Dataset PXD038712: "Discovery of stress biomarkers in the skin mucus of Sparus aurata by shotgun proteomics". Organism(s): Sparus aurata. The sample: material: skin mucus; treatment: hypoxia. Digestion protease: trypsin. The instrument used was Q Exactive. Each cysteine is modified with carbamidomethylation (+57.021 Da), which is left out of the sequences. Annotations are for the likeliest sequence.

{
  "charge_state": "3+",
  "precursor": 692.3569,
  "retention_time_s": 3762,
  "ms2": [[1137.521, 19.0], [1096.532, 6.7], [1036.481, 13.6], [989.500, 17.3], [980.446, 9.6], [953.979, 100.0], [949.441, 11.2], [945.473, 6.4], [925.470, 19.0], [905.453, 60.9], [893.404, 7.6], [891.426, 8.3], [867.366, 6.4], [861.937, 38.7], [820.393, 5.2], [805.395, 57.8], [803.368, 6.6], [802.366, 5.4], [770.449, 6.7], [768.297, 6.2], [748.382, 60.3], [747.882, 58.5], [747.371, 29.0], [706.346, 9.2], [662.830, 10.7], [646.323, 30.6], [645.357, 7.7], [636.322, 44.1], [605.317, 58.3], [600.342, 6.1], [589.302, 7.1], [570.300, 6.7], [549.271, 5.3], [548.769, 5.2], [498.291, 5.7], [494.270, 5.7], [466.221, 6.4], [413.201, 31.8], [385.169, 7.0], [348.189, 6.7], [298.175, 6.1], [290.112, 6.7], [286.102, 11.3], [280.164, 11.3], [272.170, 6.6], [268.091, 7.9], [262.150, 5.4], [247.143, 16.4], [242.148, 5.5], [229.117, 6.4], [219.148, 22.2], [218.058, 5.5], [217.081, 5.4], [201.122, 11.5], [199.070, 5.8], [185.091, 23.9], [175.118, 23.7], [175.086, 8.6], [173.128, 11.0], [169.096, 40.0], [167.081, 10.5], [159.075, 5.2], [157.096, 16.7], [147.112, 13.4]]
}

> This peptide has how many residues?
It has 21 residues.

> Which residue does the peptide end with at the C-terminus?
Arginine, written R.

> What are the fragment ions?
175.118 y1; 925.470 y9; 605.317 y12++; 662.830 y13++; 747.882 y15++; 805.395 y16++; 861.937 y17++; 905.453 y18++; 953.979 y19++; 636.322 y19+++; 989.500 y20++; 169.096 b2; 945.473 y19-NH3++; 157.096 internal PS-CO; 167.081 internal PS-H2O; 173.128 internal SL-CO; 185.091 internal PS; 201.122 internal SL; 229.117 internal LD; 280.164 internal PSL-H2O; 298.175 internal PSL; 413.201 internal PSLD; 748.382 y15++ isotope

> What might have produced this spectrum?
PAPSLDIGDAGRPSPAAPTER
Probability: 0.99